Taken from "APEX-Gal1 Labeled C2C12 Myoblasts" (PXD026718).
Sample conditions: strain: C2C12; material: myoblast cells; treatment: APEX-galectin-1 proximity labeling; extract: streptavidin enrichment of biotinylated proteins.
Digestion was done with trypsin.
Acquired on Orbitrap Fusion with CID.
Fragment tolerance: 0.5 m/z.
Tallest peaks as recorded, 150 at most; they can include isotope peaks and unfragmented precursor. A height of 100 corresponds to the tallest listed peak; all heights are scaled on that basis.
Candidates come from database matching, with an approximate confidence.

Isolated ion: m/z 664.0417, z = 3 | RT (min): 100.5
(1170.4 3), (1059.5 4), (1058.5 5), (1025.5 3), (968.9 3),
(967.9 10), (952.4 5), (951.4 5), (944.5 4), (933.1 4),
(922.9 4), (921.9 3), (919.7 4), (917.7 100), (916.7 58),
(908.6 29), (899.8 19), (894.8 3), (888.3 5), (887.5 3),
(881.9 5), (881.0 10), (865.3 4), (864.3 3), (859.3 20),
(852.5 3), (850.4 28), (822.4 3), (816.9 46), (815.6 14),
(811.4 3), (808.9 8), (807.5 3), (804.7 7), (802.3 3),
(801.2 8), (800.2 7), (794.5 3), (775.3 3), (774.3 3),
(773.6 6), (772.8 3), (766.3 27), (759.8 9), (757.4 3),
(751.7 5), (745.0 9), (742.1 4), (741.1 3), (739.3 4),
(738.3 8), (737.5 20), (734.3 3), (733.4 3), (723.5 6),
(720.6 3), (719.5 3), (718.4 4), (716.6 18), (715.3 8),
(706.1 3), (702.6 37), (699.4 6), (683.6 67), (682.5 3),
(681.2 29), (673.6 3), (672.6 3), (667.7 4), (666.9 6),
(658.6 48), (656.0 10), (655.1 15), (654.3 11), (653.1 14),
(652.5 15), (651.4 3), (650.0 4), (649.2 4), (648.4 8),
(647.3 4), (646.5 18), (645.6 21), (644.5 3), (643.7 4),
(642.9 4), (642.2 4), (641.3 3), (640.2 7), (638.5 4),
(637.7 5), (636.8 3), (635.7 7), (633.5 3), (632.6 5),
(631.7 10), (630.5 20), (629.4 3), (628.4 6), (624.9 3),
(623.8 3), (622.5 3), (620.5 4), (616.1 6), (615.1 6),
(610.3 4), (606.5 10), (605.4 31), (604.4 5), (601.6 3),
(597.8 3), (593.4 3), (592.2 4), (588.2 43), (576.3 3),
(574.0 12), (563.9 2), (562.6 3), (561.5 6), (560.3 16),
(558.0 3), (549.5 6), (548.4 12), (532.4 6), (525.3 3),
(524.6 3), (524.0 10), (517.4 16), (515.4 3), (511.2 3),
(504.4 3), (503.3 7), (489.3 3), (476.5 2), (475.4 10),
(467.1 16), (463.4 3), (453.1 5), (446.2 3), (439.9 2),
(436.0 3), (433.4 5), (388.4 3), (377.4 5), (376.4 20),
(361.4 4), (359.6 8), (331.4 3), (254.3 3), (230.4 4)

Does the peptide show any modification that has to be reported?
Yes, specifically a TMT 6/10/11-plex tag on the N-terminus and a TMT 6/10/11-plex tag on K3.

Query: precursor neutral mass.
With 1.00728 as the proton mass, (m/z − 1.00728) × 3 = 1989.103 Da.

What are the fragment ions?
b4++ at 467.1, y5 at 517.4, b5++ at 524.0, b6++ at 588.2, y6 at 630.5, b7++ at 681.2, b8++ at 737.5, b9++ at 766.3, b10++ at 815.6, y12++ at 816.9, b11++ at 859.3, b12-H2O++ at 899.8, b12++ at 908.6

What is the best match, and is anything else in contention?
(tmt)-ESK(tmt)ENQWLGVSVR (prob. 99%)